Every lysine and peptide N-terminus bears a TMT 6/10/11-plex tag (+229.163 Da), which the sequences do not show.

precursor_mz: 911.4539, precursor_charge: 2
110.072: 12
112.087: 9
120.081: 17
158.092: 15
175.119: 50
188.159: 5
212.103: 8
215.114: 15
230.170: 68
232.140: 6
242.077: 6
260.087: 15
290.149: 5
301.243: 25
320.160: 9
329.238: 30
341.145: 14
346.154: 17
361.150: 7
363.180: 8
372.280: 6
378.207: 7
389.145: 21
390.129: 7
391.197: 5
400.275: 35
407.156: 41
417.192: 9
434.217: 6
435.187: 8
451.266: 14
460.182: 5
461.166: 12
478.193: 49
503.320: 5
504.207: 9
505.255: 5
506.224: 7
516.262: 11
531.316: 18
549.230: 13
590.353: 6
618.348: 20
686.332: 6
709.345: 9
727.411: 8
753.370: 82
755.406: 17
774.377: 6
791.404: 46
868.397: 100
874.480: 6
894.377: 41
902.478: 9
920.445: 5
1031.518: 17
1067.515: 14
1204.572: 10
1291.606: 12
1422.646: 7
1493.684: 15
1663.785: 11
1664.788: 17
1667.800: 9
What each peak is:
- 175.119: y1
- 451.266: y3
- 791.404: y6
- 920.445: y7
- 1067.515: y8
- 1204.572: y9
- 1291.606: y10
- 1422.646: y11
- 1493.684: y12
- 329.238: b1
- 400.275: b2
- 531.316: b3
- 618.348: b4
- 755.406: b5
- 902.478: b6
- 1031.518: b7
- 516.262: b7++
- 686.332: b10++
- 158.092: y1-NH3
- 774.377: y6-NH3
- 301.243: a1
- 372.280: a2
- 503.320: a3
- 590.353: a4
- 727.411: a5
- 874.480: a6
- 341.145: int. EPN
- 389.145: int. NEY-H2O
- 407.156: int. NEY
- 504.207: int. PNEY
- 110.072: imm H
- 112.087: imm R-NH3
- 120.081: imm F
- 230.170: whole tag
Candidate sequences:
- VAMSHFEPNEYIR (prob. 99%)
Bonds covered: 9 of 12
Precursor neutral mass: 1820.893 Da
Order taken from the database: P8-E10, Y11-I12

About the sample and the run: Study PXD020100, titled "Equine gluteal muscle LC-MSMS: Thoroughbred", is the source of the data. The sample was prepared from Equus caballus. Conditions of this sample: strain: Thoroughbred; material: gluteus medius muscle; mixed groups: 5 RER-susceptible and 5 control horses in one TMT11 multiplex. Enzyme used for proteolysis: trypsin. Instrument = Q Exactive HF.